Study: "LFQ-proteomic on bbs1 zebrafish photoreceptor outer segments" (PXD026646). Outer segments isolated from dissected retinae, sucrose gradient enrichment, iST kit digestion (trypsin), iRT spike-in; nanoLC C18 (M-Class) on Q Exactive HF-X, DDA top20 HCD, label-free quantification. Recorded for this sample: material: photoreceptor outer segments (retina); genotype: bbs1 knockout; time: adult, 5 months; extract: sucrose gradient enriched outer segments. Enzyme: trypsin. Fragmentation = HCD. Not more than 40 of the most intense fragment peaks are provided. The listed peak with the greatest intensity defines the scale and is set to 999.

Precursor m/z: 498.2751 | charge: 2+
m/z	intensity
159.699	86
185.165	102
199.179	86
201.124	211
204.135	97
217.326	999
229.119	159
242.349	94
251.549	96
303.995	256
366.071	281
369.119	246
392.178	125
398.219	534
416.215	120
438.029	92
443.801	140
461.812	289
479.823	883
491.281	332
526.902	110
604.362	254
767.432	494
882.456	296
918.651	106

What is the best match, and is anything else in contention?
LDYLSSLGK - very strong

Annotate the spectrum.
[(204.135, "y2"), (491.281, "y5"), (604.362, "y6"), (767.432, "y7"), (882.456, "y8"), (229.119, "b2"), (392.178, "b3"), (201.124, "a2")]

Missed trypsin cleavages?
None.

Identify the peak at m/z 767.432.
The peak at m/z 767.432 is y7: the last 7 residues (YLSSLGK), charge 1+.

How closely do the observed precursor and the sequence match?
By calculation the m/z is 498.2740, which means an error of +2.1 ppm.